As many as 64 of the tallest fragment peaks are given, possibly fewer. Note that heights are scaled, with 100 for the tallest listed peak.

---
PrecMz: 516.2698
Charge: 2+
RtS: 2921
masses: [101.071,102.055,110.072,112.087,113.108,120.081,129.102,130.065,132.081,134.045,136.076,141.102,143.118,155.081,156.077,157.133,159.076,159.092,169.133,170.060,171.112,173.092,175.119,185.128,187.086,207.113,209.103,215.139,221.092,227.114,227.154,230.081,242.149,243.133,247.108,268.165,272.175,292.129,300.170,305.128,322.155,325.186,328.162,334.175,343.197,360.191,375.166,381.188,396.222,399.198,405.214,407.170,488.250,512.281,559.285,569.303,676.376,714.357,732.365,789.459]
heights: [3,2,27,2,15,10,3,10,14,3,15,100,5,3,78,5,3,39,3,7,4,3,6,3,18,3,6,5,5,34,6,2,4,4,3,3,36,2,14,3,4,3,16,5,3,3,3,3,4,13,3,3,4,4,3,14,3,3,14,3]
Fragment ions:
110.072 → immonium H
136.076 → immonium Y
143.118 → internal-GI-CO
155.081 → internal-AT-H2O
156.077 → y1
157.133 → internal-IA-CO
159.092 → immonium W
171.112 → internal-GI
173.092 → internal-AT
185.128 → internal-IA
209.103 → y2-H2O
221.092 → internal-YG
227.114 → y2
242.149 → internal-GIA
272.175 → a2
300.170 → b2
328.162 → y3
334.175 → internal-YGI
343.197 → internal-GIAT
381.188 → y4-H2O
399.198 → y4
405.214 → internal-YGIA
407.170 → internal-WYG
512.281 → y5
569.303 → y6
714.357 → y7-H2O
732.365 → y7
Match: IWYGIATAH
Posterior probability: 0.99
Modifications: none
Calculated monoisotopic mass: 1030.5236 Da
Matched intensity: 58%
Source protein: Photosystem I P700 chlorophyll a apoprotein A2 (psaB, Q31LJ1)
Position in protein: 21-29
Organism: Synechococcus elongatus
Order taken from the database: I1-W2

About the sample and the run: Sample organism: Synechococcus elongatus PCC 7942 = FACHB-805. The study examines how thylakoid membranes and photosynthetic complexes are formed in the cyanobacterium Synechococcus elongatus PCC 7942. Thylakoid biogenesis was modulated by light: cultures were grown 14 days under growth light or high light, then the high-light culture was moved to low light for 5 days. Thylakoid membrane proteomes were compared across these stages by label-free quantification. Conditions of this sample: strain: PCC 7942; material: isolated thylakoid membranes; genotype: wild type; medium: BG11; treatment: growth light (40 µmol photons m-2 s-1); time: 14 days. Proteins were subjected to digestion with trypsin. The measurements were made on Q Exactive.